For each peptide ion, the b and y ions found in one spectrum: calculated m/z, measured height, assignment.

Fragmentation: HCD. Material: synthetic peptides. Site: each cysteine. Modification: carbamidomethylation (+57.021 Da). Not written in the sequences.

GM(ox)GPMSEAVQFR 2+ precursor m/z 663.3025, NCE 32
    175.119   186 y1
    205.064   215 b2
    262.086   110 b3
    322.187   149 y2
    359.138   44 b4
    450.246   311 y3
    532.763   243 y9^2
    549.314   236 y4
    561.274   86 y10^2
    620.352   485 y5
    749.394   433 y6
    836.426   999 y7
    967.467   297 y8
    1064.519   350 y9
    1121.541   782 y10

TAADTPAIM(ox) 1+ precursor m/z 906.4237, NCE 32
    166.053   169 y1
    173.092   85 b2
    244.129   50 b3
    279.137   359 y2
    350.174   32 y3
    359.156   117 b4
    447.227   999 y4
    460.204   170 b5
    548.275   61 y5
    557.257   46 b6
    628.294   138 b7
    741.378   95 b8

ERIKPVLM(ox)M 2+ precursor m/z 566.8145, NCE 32
    150.058   192 y1
    286.151   152 b2
    297.094   977 y2
    312.695   42 b5^2
    362.229   133 b6^2
    399.235   85 b3
    410.178   303 y3
    418.771   390 b7^2
    492.289   377 b8^2
    502.293   186 y8^2
    527.330   757 b4
    606.299   274 y5
    624.383   43 b5
    723.451   774 b6
    734.394   41 y6
    836.535   999 b7
    847.478   37 y7
    983.571   33 b8

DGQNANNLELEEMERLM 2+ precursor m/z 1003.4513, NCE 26
    173.056   37 b2
    263.142   82 y2
    301.114   292 b3
    415.157   210 b4
    419.243   445 y3
    486.194   390 b5
    548.286   428 y4
    600.237   148 b6
    679.327   579 y5
    714.280   161 b7
    808.369   718 y6
    827.364   369 b8
    853.398   85 y14^2
    872.384   391 b15^2
    917.427   137 y15^2
    928.926   370 b16^2
    937.412   999 y7
    945.938   123 y16^2
    956.407   200 b9
    1050.496   942 y8
    1069.491   116 b10
    1179.538   860 y9
    1198.533   78 b11
    1292.622   303 y10
    1327.576   47 b12
    1406.665   212 y11
    1520.708   176 y12
    1591.745   49 y13

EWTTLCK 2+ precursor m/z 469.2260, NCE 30
    147.113   388 y1
    307.143   757 y2
    316.129   37 b2
    420.228   487 y3
    521.275   572 y4
    622.323   999 y5
    808.402   31 y6

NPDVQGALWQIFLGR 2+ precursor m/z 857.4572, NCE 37
    175.119   474 y1
    212.103   781 b2
    232.140   235 y2
    327.130   323 b3
    345.224   110 y3
    426.198   164 b4
    492.293   335 y4
    605.377   230 y5
    733.436   325 y6
    919.515   556 y7
    1032.599   356 y8
    1103.636   281 y9
    1160.657   999 y10
    1288.716   806 y11
    1387.784   339 y12

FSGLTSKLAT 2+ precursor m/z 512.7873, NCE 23
    120.066   315 y1
    191.103   140 y2
    235.108   705 b2
    292.129   246 b3
    405.213   222 b4
    432.282   68 y4
    439.253   189 y9^2
    453.258   123 b9^2
    519.314   273 y5
    620.361   999 y6
    721.388   152 b7
    733.445   115 y7
    790.467   915 y8
    834.472   252 b8
    877.499   300 y9
    905.509   449 b9

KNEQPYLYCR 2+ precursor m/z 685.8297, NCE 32
    175.119   67 y1
    243.145   74 b2
    335.150   42 y2
    436.210   15 y6^2
    498.213   100 y3
    500.239   54 y7^2
    500.246   54 b4
    597.299   7 b5
    611.297   77 y4
    760.362   10 b6
    774.360   71 y5
    871.413   999 y6
    873.446   19 b7
    999.472   181 y7
    1036.510   16 b8
    1128.514   253 y8
    1242.557   321 y9